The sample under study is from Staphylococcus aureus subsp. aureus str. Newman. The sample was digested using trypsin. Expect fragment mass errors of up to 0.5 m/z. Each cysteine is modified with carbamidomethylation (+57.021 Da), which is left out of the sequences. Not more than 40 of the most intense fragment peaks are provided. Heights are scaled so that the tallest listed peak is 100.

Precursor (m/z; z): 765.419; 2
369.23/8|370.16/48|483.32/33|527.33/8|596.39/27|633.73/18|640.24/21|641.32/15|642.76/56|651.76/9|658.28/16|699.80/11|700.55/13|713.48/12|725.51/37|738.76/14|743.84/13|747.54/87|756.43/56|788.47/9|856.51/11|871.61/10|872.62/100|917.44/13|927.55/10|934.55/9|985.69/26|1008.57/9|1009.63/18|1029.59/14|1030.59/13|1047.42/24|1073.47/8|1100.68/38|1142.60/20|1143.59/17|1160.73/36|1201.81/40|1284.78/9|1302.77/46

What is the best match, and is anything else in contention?
LNTTDIFEILSQK[+8.0142]
Match confidence: near certain

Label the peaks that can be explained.
370.16 (y3), 483.32 (y4), 527.33 (b5-H2O), 596.39 (y5), 658.28 (b6), 725.51 (y6), 756.43 (parent-H2O++), 788.47 (b7-NH3), 872.62 (y7), 917.44 (b8-NH3), 934.55 (b8), 985.69 (y8), 1029.59 (b9-H2O), 1047.42 (b9), 1100.68 (y9), 1142.60 (b10-H2O), 1143.59 (b10-H2O 13C), 1160.73 (b10), 1201.81 (y10), 1284.78 (y11-H2O), 1302.77 (y11)

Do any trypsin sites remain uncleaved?
Missed sites: 0.

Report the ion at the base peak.
For m/z 872.62, the assignment is y7: the last 7 residues (FEILSQK), charge 1+.

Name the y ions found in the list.
y3, y4, y5, y6, y7, y8, y9, y10 and y11.

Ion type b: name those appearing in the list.
b6, b8, b9 and b10.